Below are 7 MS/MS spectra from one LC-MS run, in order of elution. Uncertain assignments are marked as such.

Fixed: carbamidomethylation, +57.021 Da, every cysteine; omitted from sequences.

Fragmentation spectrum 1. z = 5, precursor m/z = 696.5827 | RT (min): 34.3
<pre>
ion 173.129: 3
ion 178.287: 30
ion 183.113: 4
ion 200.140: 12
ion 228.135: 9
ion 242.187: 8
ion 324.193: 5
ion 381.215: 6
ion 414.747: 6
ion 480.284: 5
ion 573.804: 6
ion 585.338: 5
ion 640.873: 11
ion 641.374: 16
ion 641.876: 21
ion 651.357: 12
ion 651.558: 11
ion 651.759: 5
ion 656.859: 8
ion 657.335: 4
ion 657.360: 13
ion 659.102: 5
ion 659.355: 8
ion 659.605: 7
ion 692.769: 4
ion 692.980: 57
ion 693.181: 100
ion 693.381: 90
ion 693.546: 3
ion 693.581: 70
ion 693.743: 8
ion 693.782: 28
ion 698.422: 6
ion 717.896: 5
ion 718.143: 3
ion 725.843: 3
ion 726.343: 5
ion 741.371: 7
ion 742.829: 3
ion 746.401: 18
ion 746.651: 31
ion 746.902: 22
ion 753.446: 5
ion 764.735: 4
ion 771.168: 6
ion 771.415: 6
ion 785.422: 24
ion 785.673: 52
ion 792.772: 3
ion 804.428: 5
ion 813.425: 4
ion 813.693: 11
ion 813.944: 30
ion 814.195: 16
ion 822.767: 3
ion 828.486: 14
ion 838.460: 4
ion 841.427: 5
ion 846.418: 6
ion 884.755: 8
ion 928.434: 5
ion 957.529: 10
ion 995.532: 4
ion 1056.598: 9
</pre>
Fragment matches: y3++ +VVK 173.13, y8+ 828.49, y8++ 414.75, y9+ +E 957.53, y10+ +V 1056.60, b2+ +QV 228.14, b3-NH3+ 324.19, b4-NH3+ 381.22, b5-NH3+ 480.28, a2+ 200.14, precursor-H2O^5 692.98, precursor-NH3^5 693.18, precursor-NH3^5 13C 693.38, precursor-NH3^5 13C2 693.58, precursor-NH3^5 13C3 693.78
Match: QVIGVDINQHAVDTINRGEIHIVEPDLASVVK
Confidence: 0.60
Alternatives: none

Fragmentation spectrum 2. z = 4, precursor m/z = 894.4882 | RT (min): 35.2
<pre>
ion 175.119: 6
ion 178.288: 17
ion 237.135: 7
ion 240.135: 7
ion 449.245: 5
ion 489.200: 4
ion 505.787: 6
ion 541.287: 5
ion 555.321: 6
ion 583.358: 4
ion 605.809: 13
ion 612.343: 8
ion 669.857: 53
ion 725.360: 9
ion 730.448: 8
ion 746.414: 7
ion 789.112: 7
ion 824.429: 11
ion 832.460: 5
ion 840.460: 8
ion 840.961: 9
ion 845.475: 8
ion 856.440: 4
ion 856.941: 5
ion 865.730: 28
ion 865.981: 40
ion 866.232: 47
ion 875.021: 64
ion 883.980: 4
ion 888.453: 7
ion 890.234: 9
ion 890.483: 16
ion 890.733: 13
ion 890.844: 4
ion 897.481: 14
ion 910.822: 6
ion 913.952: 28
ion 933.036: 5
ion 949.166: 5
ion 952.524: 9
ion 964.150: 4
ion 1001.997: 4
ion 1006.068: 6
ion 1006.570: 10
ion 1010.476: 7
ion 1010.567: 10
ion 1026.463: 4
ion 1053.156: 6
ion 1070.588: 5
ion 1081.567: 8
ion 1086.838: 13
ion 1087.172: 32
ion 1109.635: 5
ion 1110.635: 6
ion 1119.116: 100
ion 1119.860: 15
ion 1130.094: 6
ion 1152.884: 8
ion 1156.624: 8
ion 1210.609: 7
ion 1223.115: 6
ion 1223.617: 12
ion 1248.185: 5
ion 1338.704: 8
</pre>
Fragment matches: y1+ +R 175.12, y6+ 730.45, y7+ +D 845.48, y10+ +PVD 1156.62, y15++ 875.02, y17++ +FD 1006.07, y18++ +E 1070.59, y19++ +P 1119.12, y19+++ 746.41, y20+++ +K 789.11, y28++++ 840.96, y29++++ +V 865.73, b6+ 725.36, b7+ +V 824.43, b8+ +K 952.52, b9+ +E 1081.57, b9++ 541.29, b10+ +E 1210.61, b10++ 605.81, b11+ +K 1338.70, b11++ 669.86, b14++ +PEF 856.44, b15++ +D 913.95, b23+++ 910.82, b24+++ +D 949.17, precursor-NH3++++ 890.23, internal PEFD 489.20, b14++ 13C 856.94, y29++++ 13C 865.98, y29++++ 13C2 866.23, precursor-NH3++++ 13C 890.48, precursor-NH3++++ 13C2 890.73, y17++ 13C 1006.57
Match: DVRQPEVKEEKPEFDPILLRPVDDLELTVR
Confidence: 0.90
Alternatives: none
Chemical formula: C159H260N42O51
Calculated mass: 3573.9043 Da
Backbone bonds with an ion: 16 of 29
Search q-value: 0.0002
Order not shown by the fragments: R3-E6, P16-R20, P21-D23, L25-V29

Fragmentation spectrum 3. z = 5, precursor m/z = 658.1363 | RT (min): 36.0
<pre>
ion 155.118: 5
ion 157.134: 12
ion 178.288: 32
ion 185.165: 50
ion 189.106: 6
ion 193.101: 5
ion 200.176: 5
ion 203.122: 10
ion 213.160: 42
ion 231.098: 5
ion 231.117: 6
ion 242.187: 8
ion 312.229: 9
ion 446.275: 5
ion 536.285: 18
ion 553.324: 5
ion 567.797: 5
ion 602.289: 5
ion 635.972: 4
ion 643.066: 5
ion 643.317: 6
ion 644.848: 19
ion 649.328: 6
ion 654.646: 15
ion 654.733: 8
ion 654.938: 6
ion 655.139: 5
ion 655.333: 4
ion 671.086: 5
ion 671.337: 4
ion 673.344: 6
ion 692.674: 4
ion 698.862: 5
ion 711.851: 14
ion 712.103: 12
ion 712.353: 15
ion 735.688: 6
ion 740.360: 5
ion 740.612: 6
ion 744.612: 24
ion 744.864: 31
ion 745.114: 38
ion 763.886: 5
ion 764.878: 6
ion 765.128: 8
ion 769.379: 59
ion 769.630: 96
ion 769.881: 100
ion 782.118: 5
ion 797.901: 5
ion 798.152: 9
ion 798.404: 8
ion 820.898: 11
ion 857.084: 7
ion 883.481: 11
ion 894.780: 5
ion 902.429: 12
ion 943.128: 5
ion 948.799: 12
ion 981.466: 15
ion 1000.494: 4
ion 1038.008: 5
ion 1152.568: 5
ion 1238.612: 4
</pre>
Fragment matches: y4+ 536.29, y5+ +H 673.34, y7+ +PL 883.48, y9++ +HN 567.80, y10++ +Y 649.33, y11++ +V 698.86, y13++ +DE 820.90, y14++ +Y 902.43, y16++ +GT 981.47, y16+++ 654.65, y17++ +L 1038.01, y24+++ 948.80, b2+ +VL 213.16, b3+ +V 312.23, y5-H2O+ 655.33, a2+ 185.17, precursor-NH3^5 654.73, precursor-NH3^5 13C 654.94, precursor-NH3^5 13C2 655.14
Match: VLVMYLGHAVELGTYDEVYHNPLHPYTR
Confidence: 0.90
Alternatives: none
Chemical formula: C152H224N38O42S
Calculated mass: 3285.6281 Da
Backbone bonds with an ion: 13 of 27
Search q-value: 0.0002
Order not shown by the fragments: V1-L2, Y5-E11, G13-T14, D16-E17, H20-N21, P22-L23, P25-R28

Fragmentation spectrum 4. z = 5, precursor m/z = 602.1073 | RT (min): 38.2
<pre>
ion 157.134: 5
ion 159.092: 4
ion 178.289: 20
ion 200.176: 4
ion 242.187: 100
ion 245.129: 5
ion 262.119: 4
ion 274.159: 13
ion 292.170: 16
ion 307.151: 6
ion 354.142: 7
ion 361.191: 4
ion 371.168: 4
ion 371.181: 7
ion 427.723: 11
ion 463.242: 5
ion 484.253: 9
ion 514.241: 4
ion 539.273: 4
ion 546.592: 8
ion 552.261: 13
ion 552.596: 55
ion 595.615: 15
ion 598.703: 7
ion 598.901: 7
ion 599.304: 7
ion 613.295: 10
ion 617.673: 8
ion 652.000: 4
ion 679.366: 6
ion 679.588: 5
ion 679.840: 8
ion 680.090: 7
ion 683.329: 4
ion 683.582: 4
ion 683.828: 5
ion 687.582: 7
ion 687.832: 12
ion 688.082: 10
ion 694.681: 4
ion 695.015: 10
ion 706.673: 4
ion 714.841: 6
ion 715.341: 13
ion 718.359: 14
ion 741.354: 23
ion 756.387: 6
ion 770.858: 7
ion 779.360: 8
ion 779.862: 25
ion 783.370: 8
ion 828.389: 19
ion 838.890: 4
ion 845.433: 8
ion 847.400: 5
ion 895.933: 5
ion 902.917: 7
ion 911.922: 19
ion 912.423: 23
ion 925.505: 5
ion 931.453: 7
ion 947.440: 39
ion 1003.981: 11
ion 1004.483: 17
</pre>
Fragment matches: none made
Match: unknown

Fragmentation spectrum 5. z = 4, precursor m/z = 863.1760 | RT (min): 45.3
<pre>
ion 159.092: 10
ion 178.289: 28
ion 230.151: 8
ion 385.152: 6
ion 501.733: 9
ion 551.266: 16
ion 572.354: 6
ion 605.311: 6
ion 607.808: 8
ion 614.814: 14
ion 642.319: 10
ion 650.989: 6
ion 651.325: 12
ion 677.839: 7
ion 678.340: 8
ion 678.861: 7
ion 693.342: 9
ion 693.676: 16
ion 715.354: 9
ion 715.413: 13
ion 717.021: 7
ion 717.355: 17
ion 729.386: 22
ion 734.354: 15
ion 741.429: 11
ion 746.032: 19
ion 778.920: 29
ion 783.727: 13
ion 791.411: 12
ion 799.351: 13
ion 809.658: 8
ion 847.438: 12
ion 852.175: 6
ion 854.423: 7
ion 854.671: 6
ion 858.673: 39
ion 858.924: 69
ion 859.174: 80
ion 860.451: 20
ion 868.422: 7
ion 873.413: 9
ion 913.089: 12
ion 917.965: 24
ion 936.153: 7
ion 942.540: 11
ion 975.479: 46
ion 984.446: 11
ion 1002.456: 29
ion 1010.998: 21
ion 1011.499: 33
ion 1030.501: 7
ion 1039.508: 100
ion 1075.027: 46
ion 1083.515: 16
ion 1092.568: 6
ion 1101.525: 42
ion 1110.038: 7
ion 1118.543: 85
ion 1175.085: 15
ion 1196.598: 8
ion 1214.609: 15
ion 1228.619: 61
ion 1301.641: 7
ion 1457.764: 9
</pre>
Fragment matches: y5+ 605.31, y6+ +E 734.35, y7+ +I 847.44, y10+ +PFH 1228.62, y10++ 614.81, y11++ +K 678.86, y12+ +T 1457.76, y12++ 729.39, y13++ +V 778.92, y14++ +Y 860.45, y15++ +D 917.97, y16++ +D 975.48, y17++ +A 1011.00, y18++ +G 1039.51, y18+++ 693.34, y19++ +A 1075.03, y19+++ 717.02, y20++ +S 1118.54, y20+++ 746.03, y21++ +L 1175.09, y21+++ 783.73, b7+ 873.41, b8+ +E 1002.46, b8++ 501.73, b9+ +V 1101.53, b9++ 551.27, b10+ +L 1214.61, b10++ 607.81, b11+ +S 1301.64, b11++ 651.33, b13++ +AG 715.35, b23+++ 868.42, y18-H2O++ 1030.50, y20-NH3++ 1110.04, b3-H2O+ 385.15, b8-H2O+ 984.45, b9-H2O+ 1083.52, b10-H2O+ 1196.60, b11-H2O++ 642.32, b12-H2O++ 677.84, precursor-H2O++++ 858.67, precursor-NH3++++ 858.92, internal TK 230.15, imm. W 159.09, b12-H2O++ 13C 678.34, y18+++ 13C 693.68, y19+++ 13C 717.36, precursor-NH3++++ 13C 859.17, y17++ 13C 1011.50
Match: ESWQDKVEVLSAGADDYVTKPFHIEEVMAR
Confidence: 0.99
Alternatives: none
Chemical formula: C153H233N39O50S
Calculated mass: 3448.6609 Da
Backbone bonds with an ion: 17 of 29
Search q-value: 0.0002
Order not shown by the fragments: E1-V7, P21-H23, E26-R30

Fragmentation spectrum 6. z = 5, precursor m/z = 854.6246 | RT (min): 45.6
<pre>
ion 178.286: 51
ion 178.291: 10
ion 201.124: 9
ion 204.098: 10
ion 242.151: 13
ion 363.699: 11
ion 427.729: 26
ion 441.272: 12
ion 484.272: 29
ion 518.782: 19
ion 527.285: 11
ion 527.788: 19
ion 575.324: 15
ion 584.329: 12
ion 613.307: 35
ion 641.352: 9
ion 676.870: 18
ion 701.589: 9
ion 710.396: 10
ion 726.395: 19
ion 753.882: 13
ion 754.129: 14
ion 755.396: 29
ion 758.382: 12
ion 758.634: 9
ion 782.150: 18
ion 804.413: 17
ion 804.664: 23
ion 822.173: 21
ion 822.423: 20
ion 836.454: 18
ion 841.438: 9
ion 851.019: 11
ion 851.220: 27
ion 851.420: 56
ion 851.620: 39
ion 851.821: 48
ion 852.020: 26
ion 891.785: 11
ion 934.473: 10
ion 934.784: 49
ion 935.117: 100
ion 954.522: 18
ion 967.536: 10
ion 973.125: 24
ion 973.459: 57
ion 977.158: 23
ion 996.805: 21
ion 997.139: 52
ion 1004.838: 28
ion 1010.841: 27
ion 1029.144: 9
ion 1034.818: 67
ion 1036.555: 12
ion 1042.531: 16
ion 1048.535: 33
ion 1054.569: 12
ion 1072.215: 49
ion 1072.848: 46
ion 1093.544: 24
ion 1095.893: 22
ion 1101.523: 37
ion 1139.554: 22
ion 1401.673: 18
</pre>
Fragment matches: y6+ 710.40, y7+ +M 841.44, y8+ +I 954.52, y18++ 1093.54, y23++ 1401.67, y23+++ 934.78, y24+++ +D 973.13, y25+++ +A 996.81, y26+++ +N 1034.82, y28+++ +SL 1101.52, b6+ 613.31, b7+ +L 726.40, b7++ 363.70, b8++ +Q 427.73, b9+ +L 967.54, b9++ 484.27, b10+ +S 1054.57, b10++ 527.79, b11++ +L 584.33, b12++ +N 641.35, b13++ +A 676.87, b21++ 1139.55, b10-H2O+ 1036.56, b10-H2O++ 518.78, b11-H2O++ 575.32, precursor-H2O^5 851.02, precursor-NH3^5 851.22, precursor-NH3^5 13C 851.42, precursor-NH3^5 13C2 851.62, precursor-NH3^5 13C3 851.82, y23+++ 13C 935.12, y24+++ 13C 973.46, y25+++ 13C 997.14
Match: GRNEGVLQLSLNADPQFDEPPKESYCEQIIMDHLGLR
Confidence: 0.90
Alternatives: none
Chemical formula: C184H290N52O61S2
Calculated mass: 4268.0630 Da
Backbone bonds with an ion: 14 of 36
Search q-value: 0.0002
Order not shown by the fragments: G1-V6, P15-E19, K22-I29, D32-R37

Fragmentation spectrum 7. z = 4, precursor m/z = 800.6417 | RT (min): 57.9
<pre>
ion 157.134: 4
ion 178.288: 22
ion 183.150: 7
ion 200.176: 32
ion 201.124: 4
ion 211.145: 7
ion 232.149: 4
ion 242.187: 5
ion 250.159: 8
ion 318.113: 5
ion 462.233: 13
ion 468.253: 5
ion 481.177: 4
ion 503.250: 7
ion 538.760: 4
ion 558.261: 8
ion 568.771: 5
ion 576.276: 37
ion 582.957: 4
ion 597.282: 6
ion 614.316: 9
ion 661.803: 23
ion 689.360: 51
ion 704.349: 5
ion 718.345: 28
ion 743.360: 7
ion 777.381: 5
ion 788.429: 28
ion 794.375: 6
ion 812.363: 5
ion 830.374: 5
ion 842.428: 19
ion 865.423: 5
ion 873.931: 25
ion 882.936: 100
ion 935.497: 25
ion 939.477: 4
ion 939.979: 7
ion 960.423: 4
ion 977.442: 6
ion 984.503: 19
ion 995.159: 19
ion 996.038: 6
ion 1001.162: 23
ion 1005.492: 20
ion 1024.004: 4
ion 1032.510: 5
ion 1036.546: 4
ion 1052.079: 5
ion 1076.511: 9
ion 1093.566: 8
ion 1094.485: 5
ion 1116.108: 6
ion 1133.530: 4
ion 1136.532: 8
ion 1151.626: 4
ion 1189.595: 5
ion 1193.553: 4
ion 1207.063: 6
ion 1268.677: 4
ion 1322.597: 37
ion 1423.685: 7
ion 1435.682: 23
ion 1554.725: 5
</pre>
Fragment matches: y4+ 462.23, y5+ +N 576.28, y6+ +I 689.36, y7+ +V 788.43, y8+ +F 935.50, y8++ 468.25, y9+ +T 1036.55, y10+ +G 1093.57, y13+ +TDN 1423.69, y14+ +M 1554.73, y16++ +PL 882.94, y17++ +I 939.48, y19++ +GE 1032.51, b5+ 614.32, b6+ +E 743.36, b7+ +V 842.43, b8+ +Y 1005.49, b8++ 503.25, b9+ +M 1136.53, b9++ 568.77, b10+ +G 1193.55, b10++ 597.28, b11+ +E 1322.60, b11++ 661.80, b12+ +I 1435.68, b12++ 718.35, y5-H2O+ 558.26, y11-H2O+ 1189.60, y16-H2O++ 873.93, y19-NH3++ 1024.00, a2+ 201.12, internal IP-CO 183.15, internal IP 211.15, internal IK 242.19, internal MGE 318.11, internal YMGE 481.18, y17++ 13C 939.98
Match: DIKEQEVYMGEIPLMTDNGTFVINGTER
Confidence: 0.99
Alternatives: none
Chemical formula: C138H219N35O48S2
Calculated mass: 3198.5213 Da
Backbone bonds with an ion: 17 of 27
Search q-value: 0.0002
Order not shown by the fragments: D1-Q5, P13-L14, T16-N18, G25-R28

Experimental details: The biological material was derived from Escherichia coli. Sample details: fraction: peptide SEC fraction 6. Protease: trypsin. These are HCD spectra acquired on Orbitrap Fusion Lumos.